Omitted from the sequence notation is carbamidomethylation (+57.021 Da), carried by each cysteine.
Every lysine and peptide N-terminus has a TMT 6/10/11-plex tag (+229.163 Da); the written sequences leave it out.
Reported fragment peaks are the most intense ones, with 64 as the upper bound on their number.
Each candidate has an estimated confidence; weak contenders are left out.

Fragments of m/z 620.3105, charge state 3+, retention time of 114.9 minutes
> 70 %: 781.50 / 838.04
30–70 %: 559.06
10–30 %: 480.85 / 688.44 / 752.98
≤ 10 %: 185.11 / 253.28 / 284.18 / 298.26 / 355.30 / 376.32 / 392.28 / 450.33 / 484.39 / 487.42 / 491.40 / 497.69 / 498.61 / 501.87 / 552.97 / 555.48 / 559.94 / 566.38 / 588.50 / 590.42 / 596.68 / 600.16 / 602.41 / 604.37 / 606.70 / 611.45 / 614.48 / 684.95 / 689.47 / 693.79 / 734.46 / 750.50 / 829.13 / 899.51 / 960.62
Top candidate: WAEPGEPICVVCGR
Est. probability: 90%
PTMs: only the fixed ones; Elemental formula: C78[13C]4H128N21[15N]O23S2; Theoretical neutral mass: 1857.9069 Da; Mass error: +1.5 ppm; Explained intensity: 8%; Bond coverage: 3 of 13; Protein match: Probable ATP-dependent RNA helicase DDX59 (DDX59, Q5T1V6); Position in protein: 100-113; Species: Homo sapiens; Stretches of unproven order: W1-E6, P7-I8, C9-V10, V11-R14
Fragment assignments:
y8²⁺ 480.85
b6 899.51
y8 960.62
y6 750.50
y4 491.40
a3 588.50

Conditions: The sample under study is from Homo sapiens. Experimental condition: run type: fraction series; strain: Jurkat; material: cells; health: T-cell acute lymphoblastic leukemia cell line; time: 4 hours; tmt channels: vehicle (DMSO) x3, ALV1 1 µM, ALV2 1 µM; fraction: 18. Digestion protease: trypsin. Recorded with CID fragmentation (instrument: Orbitrap Fusion Lumos). Low-resolution MS/MS; allow 0.5 m/z on fragment masses.